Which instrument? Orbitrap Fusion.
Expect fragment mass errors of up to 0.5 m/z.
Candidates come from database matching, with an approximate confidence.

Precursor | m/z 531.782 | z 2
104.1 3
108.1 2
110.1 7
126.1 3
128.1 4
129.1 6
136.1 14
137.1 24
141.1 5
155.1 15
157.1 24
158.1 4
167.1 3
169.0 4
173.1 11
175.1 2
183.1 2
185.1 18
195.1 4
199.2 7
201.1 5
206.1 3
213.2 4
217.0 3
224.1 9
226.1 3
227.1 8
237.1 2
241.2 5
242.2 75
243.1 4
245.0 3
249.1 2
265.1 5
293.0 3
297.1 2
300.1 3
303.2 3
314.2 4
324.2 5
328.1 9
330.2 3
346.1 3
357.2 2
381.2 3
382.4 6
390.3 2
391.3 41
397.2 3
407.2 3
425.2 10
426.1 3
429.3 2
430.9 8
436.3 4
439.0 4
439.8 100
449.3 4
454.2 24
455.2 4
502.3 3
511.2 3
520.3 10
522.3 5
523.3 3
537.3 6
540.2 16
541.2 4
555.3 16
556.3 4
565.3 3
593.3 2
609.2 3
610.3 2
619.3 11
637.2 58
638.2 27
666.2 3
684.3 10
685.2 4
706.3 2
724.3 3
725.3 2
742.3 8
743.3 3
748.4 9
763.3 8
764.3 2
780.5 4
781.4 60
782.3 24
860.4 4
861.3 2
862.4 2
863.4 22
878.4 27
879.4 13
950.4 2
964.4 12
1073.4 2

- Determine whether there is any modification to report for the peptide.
  Reportable modification: yes; a heavy SILAC label on K10.

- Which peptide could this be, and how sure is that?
  IAPPETPDSK(+8.01), probability 99%

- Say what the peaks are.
  439.8 → y8(2+)
242.2 → y2
781.4 → y7
391.3 → y7(2+)
878.4 → y8
157.1 → a2
137.1 → y1-H2O
782.3 → y7+i
454.2 → y4
185.1 → b2
555.3 → y5
155.1 → y1
879.4 → y8+i
684.3 → y6
224.1 → y2-H2O
537.3 → y5-H2O
455.2 → y4+i
860.4 → y8-H2O
556.3 → y5+i
685.2 → y6+i
167.1 → b2-H2O
357.2 → y3
861.3 → y8-H2O+i
706.3 → b7

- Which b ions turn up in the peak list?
  b2 and b7.

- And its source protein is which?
  Insulin-like growth factor 2 mRNA-binding protein 1 (IGF2BP1, Q9NZI8), residues 441 to 450.

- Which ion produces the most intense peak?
  At m/z 439.8 the ion is y8(2+), which denotes the last 8 residues (PPETPDSK), charge 2+.

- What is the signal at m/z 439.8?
  Peak at m/z 439.8, assigned y8(2+): the last 8 residues (PPETPDSK), charge 2+.